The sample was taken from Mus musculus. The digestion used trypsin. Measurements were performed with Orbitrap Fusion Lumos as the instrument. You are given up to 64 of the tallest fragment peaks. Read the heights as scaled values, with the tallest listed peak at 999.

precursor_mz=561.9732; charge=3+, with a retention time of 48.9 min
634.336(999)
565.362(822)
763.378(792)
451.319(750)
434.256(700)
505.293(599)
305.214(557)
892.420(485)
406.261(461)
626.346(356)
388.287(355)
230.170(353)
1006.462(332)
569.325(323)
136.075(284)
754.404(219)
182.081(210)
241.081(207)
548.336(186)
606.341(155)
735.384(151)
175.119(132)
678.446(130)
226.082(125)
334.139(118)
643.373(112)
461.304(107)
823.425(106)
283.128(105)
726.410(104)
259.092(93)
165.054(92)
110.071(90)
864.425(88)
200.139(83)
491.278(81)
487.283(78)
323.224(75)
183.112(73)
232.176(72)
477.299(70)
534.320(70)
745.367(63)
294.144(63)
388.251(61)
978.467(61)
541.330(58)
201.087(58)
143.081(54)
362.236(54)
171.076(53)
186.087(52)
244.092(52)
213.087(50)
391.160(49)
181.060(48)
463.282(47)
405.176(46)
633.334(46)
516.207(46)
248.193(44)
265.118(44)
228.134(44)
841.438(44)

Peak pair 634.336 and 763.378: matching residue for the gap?
For a gap of 129.042, the match is glutamate (E), with residue mass 129.043.

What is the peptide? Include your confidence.
[+304.2071]-EAEEENLNK[+304.2071]
Certainty: 0.99
Other possibilities: nothing close

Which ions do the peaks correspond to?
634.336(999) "b_3"
565.362(822) "y_2"
763.378(792) "b_4"
451.319(750) "y_1"
434.256(700) "b_1"
505.293(599) "b_2"
305.214(557) "whole tag"
892.420(485) "b_5"
406.261(461) "a_1"
626.346(356) "?"
388.287(355) "?"
230.170(353) "?"
1006.462(332) "b_6"
569.325(323) "?"
136.075(284) "?"
754.404(219) "?"
182.081(210) "?"
241.081(207) "int EE-H2O"
548.336(186) "y_2-NH3"
606.341(155) "a_3"
735.384(151) "a_4"
175.119(132) "?"
678.446(130) "y_3"
226.082(125) "int EN-H2O"
334.139(118) "?"
643.373(112) "?"
461.304(107) "?"
823.425(106) "?"
283.128(105) "?"
726.410(104) "?"
259.092(93) "int EE"
165.054(92) "?"
110.071(90) "?"
864.425(88) "a_5"
200.139(83) "int NL-CO"
491.278(81) "?"
487.283(78) "b_2-H2O"
323.224(75) "?"
183.112(73) "?"
232.176(72) "?"
477.299(70) "a_2"
534.320(70) "?"
745.367(63) "b_4-H2O"
294.144(63) "?"
388.251(61) "?"
978.467(61) "a_6"
541.330(58) "?"
201.087(58) "int AE"
143.081(54) "?"
362.236(54) "?"
171.076(53) "?"
186.087(52) "?"
244.092(52) "int EN"
213.087(50) "?"
391.160(49) "?"
181.060(48) "?"
463.282(47) "?"
405.176(46) "?"
633.334(46) "?"
516.207(46) "?"
248.193(44) "?"
265.118(44) "?"
228.134(44) "int NL"
841.438(44) "?"

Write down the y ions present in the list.
y1, y2 and y3.

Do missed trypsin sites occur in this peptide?
Count: 0.

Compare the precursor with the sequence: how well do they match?
The computed m/z is 561.9730; the error is therefore +0.3 ppm.

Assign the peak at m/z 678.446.
It is y_3 at m/z 678.446: the last 3 residues (LNK), charge 1+.